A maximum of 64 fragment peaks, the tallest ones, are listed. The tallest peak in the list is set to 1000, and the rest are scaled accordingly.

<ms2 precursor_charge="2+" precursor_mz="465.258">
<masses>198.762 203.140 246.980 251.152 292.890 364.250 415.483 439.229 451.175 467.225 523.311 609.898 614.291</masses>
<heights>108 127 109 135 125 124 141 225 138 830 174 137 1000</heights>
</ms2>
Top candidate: DTLHFLAL (confidence 0.55); else other (confidence 0.45)
What each peak is:
m/z 614.291: b5
m/z 467.225: b4
m/z 439.229: a4
m/z 251.152: internal-LH
m/z 203.140: y2

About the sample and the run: The sample is from Homo sapiens. Recorded for this sample: strain: LS174T; material: colon epithelial cell line. enzyme=trypsin. Acquisition was done on Q Exactive. Fragment m/z values are singly charged equivalents where a charge could be assigned, and as recorded otherwise.